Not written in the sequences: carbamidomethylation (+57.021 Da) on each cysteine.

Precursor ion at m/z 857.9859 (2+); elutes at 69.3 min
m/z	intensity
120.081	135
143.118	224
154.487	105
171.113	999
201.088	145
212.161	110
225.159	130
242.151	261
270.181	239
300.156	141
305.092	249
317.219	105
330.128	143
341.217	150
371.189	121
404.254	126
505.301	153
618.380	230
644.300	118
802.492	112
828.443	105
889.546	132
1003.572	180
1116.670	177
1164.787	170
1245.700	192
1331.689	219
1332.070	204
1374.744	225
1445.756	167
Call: VAVAEELNSAILTSLGK
Certainty: confident
Other contenders: n/a
PTMs: none
Molecular formula: C75H131N19O26
Precursor mass error: +3.5 ppm
Backbone bonds with an ion: 12 of 16
Organism: Sordaria macrospora
Peak labels: 143.12 a2, 171.11 b2, 201.09 internal-AE, 242.15 internal-AVA, 270.18 b3, 300.16 internal-VAE, 317.22 y3, 330.13 internal-AEE, 341.22 b4, 404.25 y4, 505.30 y5, 618.38 y6, 802.49 y8, 889.55 y9, 1003.57 y10, 1116.67 y11, 1245.70 y12, 1374.74 y13

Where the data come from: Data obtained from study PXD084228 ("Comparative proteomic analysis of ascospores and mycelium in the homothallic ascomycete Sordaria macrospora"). Species of origin: Sordaria macrospora. For digestion, trypsin was used. Acquisition: HCD on Q Exactive HF.